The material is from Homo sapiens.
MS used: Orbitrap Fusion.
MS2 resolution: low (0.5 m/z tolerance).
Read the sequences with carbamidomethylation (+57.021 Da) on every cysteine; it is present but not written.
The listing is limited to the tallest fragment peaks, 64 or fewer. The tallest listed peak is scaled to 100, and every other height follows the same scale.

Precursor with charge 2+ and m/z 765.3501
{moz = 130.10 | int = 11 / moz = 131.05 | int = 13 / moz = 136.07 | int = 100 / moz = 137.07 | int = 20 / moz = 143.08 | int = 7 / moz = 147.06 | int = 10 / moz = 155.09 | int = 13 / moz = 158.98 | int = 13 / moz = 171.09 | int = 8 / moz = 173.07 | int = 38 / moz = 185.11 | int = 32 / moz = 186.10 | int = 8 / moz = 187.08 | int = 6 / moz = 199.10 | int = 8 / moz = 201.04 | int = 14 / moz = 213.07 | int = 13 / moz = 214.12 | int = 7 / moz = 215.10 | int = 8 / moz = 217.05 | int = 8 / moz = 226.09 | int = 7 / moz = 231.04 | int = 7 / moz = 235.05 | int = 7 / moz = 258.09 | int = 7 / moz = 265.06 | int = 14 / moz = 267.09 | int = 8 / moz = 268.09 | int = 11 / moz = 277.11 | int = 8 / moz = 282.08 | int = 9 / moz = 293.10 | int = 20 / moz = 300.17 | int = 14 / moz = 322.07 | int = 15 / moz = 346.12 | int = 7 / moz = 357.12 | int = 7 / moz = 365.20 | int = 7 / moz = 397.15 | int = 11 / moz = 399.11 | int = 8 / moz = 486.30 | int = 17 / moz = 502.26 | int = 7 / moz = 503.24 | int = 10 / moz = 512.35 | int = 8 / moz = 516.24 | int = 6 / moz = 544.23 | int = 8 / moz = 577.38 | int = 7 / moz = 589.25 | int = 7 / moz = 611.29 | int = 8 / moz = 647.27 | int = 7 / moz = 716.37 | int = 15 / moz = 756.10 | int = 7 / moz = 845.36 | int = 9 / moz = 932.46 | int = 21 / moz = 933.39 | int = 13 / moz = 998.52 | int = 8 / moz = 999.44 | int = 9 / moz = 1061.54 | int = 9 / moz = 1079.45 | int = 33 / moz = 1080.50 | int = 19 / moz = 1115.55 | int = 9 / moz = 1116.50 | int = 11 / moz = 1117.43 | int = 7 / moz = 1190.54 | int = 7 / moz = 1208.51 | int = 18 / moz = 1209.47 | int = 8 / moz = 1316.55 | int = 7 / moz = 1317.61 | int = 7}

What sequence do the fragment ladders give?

The 2+ precursor ion, m/z 765.3501, has neutral mass 1528.686 Da.

y ions read from the C-terminal end; the starting point is water plus a proton (19.018):
y? 155.09: +136.07 = an unresolved gap
y? 268.09: +113.00 = L/I
y? 399.11: +131.02 = M
y? 486.30: +87.19 = S
y? 716.37: +230.07 = a mass that would fit D + D, or E + T, or M + V
y? 845.36: +128.99 = E
y? 932.46: +87.10 = S
y? 1079.45: +146.99 = F
y? 1208.51: +129.06 = E
Last y -> MH+ (whole peptide): 321.18 = an unresolved gap

b ladder (N-terminus first), start = proton (1.007):
b2 158.98: +157.97 = a mass that would fit A + S, or G + T
b3 322.07: +163.09 = Y

Partial sequence: [157.97 Da]YEFSE[230.07 Da]SML[136.07 Da]. Any L could be I.

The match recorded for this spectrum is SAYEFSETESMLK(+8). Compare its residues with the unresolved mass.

- SA: calculated 158.069, observed 157.97
- TE: calculated 230.090, observed 230.07
- K(+8): calculated 136.109, observed 136.07
Total: 1528.685 Da calculated, 1528.686 Da from the precursor.

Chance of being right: 99%
Peak annotations:
131.05 → a2
136.07 → imm. Y
155.09 → y1
158.98 → b2
268.09 → y2
322.07 → b3
399.11 → y3
486.30 → y4
716.37 → y6
845.36 → y7
932.46 → y8
933.39 → y8+i
1061.54 → y9-H2O
1079.45 → y9
1080.50 → y9+i
1190.54 → y10-H2O
1208.51 → y10
1209.47 → y10+i